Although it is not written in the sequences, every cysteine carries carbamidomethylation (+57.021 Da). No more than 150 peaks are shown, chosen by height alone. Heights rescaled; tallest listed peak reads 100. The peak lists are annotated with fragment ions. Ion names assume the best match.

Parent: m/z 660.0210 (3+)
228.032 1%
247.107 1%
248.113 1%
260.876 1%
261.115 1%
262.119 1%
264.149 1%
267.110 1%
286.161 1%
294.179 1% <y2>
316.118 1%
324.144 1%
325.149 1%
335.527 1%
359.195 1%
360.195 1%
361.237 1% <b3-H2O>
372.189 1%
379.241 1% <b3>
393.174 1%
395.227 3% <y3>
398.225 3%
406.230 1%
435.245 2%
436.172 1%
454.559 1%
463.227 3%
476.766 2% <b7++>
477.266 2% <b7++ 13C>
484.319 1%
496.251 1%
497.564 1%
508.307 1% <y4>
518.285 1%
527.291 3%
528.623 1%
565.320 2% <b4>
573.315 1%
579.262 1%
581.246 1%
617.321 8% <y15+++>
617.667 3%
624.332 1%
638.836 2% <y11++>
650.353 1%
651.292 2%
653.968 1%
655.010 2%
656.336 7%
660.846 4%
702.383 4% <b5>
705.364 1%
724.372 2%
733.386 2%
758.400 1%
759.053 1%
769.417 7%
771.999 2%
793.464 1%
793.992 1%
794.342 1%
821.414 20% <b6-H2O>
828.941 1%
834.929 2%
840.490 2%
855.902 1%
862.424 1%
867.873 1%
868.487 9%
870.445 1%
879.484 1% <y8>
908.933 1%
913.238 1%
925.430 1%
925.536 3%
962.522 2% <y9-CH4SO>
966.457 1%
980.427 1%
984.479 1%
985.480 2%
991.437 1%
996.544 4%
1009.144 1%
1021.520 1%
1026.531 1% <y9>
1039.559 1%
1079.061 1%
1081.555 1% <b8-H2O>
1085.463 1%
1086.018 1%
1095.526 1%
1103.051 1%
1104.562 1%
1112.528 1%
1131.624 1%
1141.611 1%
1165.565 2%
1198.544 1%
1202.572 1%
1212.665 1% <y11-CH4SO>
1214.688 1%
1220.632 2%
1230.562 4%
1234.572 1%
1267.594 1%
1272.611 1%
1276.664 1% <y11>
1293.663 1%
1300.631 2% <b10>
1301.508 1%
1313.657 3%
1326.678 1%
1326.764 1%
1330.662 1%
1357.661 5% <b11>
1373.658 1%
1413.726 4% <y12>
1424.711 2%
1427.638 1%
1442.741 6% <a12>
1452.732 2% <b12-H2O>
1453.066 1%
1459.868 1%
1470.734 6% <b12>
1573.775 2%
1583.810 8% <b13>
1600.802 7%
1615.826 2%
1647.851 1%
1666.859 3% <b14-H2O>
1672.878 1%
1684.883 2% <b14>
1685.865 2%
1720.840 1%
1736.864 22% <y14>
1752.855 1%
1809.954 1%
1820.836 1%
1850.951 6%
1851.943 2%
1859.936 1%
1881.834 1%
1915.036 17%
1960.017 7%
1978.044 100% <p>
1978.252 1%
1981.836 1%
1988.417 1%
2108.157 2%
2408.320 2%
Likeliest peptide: KLHWHHLM[+15.9949]SNGIITFK
Reliability: near certain, 99%
PTMs: oxidation on M8 | Calculated monoisotopic mass: 1977.0407 Da | Matched intensity: 51% | Cleavages seen: 12 of 15 | Precursor neutral mass: 1977.041 Da | Order not shown by the fragments: H6-L7, S9-N10, F15-K16

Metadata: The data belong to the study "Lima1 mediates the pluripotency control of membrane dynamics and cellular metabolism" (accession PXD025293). Taxonomy: Mus musculus. The study examines the role of Lima1 in mouse embryos and pluripotent stem cells, including its control by the naive pluripotency circuit and its function in membrane blebbing and mitochondrial energetics. This proteomics dataset identifies potential Lima1 interactors by proximity-dependent biotinylation followed by enrichment of biotinylated peptides. Sample details: treatment: proximity-dependent biotinylation of Lima1 interactors; extract: anti-biotin antibody enrichment of biotinylated peptides. Proteolysis was carried out with trypsin. Instrument: timsTOF Pro. The peak lists were processed by MaxQuant, which moves fragments of known charge to their 1+ m/z.